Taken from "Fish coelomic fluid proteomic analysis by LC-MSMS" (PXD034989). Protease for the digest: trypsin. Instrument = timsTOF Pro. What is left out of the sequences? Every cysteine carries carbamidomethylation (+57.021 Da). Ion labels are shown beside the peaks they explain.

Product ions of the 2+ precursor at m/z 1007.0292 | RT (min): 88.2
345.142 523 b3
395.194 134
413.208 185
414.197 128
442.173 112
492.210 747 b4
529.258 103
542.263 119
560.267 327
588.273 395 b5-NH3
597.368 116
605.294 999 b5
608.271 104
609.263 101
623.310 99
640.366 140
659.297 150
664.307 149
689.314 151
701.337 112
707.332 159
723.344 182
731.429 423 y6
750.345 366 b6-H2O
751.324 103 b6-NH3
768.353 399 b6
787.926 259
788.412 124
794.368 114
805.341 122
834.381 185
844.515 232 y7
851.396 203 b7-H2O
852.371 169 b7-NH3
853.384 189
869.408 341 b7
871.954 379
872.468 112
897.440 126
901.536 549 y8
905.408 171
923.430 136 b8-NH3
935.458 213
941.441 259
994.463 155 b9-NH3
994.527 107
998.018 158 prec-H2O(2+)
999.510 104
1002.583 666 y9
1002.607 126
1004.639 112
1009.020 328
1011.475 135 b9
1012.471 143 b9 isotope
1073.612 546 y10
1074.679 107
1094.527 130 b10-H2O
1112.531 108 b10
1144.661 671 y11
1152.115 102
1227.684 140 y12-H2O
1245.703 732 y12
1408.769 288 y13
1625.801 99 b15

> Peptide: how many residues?
18 amino acid residues.

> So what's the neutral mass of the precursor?
2012.044 Da; that is (m/z − 1.00728) times 2.

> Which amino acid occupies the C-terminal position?
Lysine, written K.

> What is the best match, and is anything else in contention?
NTEFLYTAATGLTELQLK [high]

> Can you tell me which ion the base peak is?
The signal at m/z 605.294 is annotated b5: the first 5 residues (NTEFL), charge 1+.

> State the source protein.
Arachidonate 15-lipoxygenase B-like (A0A8C9XCA5, Sander lucioperca), residues 171 to 188 (not unique: other genes encoding it, 1).

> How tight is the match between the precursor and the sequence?
Taking 1007.0306 as the calculated m/z, the error equals -1.4 ppm.